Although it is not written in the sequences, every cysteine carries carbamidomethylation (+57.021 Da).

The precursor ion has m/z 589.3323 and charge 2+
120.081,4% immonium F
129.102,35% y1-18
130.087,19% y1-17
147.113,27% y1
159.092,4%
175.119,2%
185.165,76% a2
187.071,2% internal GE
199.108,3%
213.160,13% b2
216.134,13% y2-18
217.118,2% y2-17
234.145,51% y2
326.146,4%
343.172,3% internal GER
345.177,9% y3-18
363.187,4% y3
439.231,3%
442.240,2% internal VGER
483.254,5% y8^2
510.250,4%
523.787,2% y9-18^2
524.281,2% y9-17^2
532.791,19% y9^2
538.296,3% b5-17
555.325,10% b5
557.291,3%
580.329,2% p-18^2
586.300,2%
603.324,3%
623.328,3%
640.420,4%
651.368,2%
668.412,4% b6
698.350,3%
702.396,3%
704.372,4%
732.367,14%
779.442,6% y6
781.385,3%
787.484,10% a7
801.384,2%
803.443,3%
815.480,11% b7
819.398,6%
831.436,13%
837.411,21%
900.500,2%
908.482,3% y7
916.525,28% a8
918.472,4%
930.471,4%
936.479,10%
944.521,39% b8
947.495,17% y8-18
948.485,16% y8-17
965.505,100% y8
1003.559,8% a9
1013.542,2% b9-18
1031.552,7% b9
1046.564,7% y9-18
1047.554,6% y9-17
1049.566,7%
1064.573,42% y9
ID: IVGERLFESK
Conf.: 99%
Alternatives: none
Modifications: none | Mass error: -0.2 ppm | Backbone bonds with an ion: 9 of 9 | Neutral mass: 1176.650 Da | Order taken from the database: none

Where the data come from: Conditions of this sample: run type: standard. The technique used to fragment the peptides was HCD. These are synthetic peptides, not a digest.